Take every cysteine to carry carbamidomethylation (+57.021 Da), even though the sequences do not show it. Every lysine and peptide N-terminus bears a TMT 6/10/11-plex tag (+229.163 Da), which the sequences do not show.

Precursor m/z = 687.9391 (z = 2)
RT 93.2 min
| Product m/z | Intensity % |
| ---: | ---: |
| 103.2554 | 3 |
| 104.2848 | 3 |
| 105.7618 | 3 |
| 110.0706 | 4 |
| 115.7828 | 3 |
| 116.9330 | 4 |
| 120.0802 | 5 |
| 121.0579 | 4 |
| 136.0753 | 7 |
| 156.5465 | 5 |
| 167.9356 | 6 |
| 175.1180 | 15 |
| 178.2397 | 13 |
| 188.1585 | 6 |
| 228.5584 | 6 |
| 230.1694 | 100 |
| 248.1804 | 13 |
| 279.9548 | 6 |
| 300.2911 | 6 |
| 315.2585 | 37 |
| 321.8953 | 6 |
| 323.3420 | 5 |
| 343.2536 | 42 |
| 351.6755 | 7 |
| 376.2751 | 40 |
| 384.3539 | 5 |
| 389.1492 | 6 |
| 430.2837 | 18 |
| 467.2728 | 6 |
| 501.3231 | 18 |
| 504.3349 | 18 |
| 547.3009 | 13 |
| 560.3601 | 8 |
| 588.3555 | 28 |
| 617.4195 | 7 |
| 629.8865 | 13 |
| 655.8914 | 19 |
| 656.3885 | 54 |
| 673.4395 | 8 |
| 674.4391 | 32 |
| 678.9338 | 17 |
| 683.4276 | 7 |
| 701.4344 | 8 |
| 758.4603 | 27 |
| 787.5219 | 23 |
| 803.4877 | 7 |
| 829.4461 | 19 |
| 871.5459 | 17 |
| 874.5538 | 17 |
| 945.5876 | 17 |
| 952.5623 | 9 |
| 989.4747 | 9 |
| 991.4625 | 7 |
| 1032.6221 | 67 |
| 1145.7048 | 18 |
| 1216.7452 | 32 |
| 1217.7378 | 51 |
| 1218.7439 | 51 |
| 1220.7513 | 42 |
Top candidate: ISASLGLQK - 0.99
Mods: only the fixed ones | Chemical formula: C56[13C]8H113N13[15N]2O17 | Calculated mass: 1373.8648 Da | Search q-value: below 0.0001
Ion assignments: intact tag (230.1694) | a1 (315.2585) | b1 (343.2536) | y1 (376.2751) | b2 (430.2837) | b3 (501.3231) | y2 (504.3349) | a4 (560.3601) | b4 (588.3555) | y3 (617.4195) | a5 (673.4395) | y4 (674.4391) | prec-H2O++ (678.9338) | b5-H2O (683.4276) | b5 (701.4344) | b6 (758.4603) | y5 (787.5219) | b7 (871.5459) | y6 (874.5538) | y7 (945.5876) | y8 (1032.6221)

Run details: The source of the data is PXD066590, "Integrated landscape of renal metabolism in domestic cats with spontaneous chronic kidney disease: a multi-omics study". Sample species: Felis catus. Sample details: material: kidney cortex. Proteins were digested with trypsin. Which instrument? Orbitrap Fusion Lumos.